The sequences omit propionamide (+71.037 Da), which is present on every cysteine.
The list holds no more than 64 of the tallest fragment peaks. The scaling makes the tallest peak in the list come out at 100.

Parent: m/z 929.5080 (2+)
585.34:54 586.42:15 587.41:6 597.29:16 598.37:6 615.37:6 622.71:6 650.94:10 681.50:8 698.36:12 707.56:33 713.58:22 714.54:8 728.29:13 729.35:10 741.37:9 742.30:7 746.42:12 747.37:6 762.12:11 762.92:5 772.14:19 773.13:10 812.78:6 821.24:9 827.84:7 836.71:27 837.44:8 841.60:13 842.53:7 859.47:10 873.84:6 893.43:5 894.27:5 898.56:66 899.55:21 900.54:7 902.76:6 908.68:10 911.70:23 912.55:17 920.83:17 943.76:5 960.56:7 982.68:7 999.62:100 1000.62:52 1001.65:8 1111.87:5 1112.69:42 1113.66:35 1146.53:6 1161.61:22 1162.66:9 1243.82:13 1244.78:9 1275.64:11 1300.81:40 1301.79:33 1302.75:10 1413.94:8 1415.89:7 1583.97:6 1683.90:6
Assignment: SVEELGMITGQKPVITR [secure, 99%]
Calculated monoisotopic mass: 1857.0030 Da; Mass error: -0.8 ppm; Intensity explained: 72%; Cleavages seen: 12 of 16; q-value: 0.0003
Assigned peaks:
585.34 54 y5+
586.42 15 y5+ iso1
587.41 6 ?
597.29 16 b6-H2O+
598.37 6 ?
615.37 6 b6+
622.71 6 y11++
650.94 10 y12++
681.50 8 ?
698.36 12 ?
707.56 33 y13++
713.58 22 y6+
714.54 8 y6+ iso1
728.29 13 b7-H2O+
729.35 10 ?
741.37 9 ?
742.30 7 ?
746.42 12 b7+
747.37 6 b7+ iso1
762.12 11 ?
762.92 5 ?
772.14 19 y14++
773.13 10 ?
812.78 6 ?
821.24 9 ?
827.84 7 ?
836.71 27 y15++
837.44 8 ?
841.60 13 y7+
842.53 7 y7+ iso1
859.47 10 b8+
873.84 6 ?
893.43 5 ?
894.27 5 ?
898.56 66 y8+
899.55 21 y8+ iso1
900.54 7 ?
902.76 6 ?
908.68 10 ?
911.70 23 ?
912.55 17 ?
920.83 17 precursor-H2O++
943.76 5 ?
960.56 7 b9+
982.68 7 y9-NH3+
999.62 100 y9+
1000.62 52 y9+ iso1
1001.65 8 ?
1111.87 5 ?
1112.69 42 y10+
1113.66 35 y10+ iso1
1146.53 6 ?
1161.61 22 ?
1162.66 9 ?
1243.82 13 y11+
1244.78 9 y11+ iso1
1275.64 11 ?
1300.81 40 y12+
1301.79 33 y12+ iso1
1302.75 10 ?
1413.94 8 y13+
1415.89 7 ?
1583.97 6 ?
1683.90 6 b16+

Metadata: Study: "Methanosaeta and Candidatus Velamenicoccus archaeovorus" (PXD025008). Sample conditions: run type: fraction series; organism: Methanosaeta and Candidatus Velamenicoccus archaeovorus (enrichment culture); material: cells; medium: methanogenic medium with limonene as carbon source; extract: 10 000 S pellet (10kS cells); fraction: gel slice 10. Enzyme used for proteolysis: trypsin. Acquisition: CID on LTQ Orbitrap Velos. The fragment scans are low resolution (about ±0.5 m/z).